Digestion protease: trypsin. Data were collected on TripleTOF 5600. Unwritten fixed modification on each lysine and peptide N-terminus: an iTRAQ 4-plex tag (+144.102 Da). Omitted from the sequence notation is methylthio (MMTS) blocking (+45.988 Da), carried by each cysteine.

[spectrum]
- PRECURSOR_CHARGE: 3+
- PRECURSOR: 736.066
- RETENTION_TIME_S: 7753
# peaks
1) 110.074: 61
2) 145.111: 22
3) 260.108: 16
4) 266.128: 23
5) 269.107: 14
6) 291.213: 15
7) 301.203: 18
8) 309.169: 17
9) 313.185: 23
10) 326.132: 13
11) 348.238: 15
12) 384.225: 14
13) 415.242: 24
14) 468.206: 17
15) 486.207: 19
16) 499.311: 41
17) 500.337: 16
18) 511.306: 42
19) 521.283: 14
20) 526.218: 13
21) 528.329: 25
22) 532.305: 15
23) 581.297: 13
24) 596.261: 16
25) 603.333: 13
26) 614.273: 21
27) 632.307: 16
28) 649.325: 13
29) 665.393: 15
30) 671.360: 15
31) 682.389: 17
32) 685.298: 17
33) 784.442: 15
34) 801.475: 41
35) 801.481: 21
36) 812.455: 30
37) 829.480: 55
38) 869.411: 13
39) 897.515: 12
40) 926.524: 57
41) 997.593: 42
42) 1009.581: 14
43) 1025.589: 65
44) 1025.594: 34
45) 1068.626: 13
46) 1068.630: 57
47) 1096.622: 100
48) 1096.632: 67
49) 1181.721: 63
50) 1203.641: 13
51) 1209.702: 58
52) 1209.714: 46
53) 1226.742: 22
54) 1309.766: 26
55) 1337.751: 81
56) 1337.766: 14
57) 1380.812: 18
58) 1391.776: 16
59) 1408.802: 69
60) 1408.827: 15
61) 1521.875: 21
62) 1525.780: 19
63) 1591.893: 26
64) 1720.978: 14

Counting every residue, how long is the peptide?
21 residues long.

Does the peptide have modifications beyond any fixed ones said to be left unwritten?
Negative.

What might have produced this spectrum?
{"GVARPGFPVALQALAAGHMQA": "confident"}

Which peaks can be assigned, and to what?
{"imm(H)": 110.074, "b2": 301.203, "int ALQ": 313.185, "b7 2+": 415.242, "y4": 486.207, "a4": 500.337, "b4-NH3": 511.306, "y5-NH3": 526.218, "b4": 528.329, "y6": 614.273, "b6-NH3": 665.393, "y7": 685.298, "a7": 801.481, "b7-NH3": 812.455, "b7": 829.480, "y9": 869.411, "b8": 926.524, "a9": 997.593, "b9": 1025.594, "a10": 1068.630, "b10": 1096.632, "a11": 1181.721, "b11": 1209.714, "b12": 1337.766, "a13": 1380.812, "b13-NH3": 1391.776, "b13": 1408.827, "b14": 1521.875, "b17": 1720.978}

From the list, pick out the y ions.
y4, y6, y7 and y9.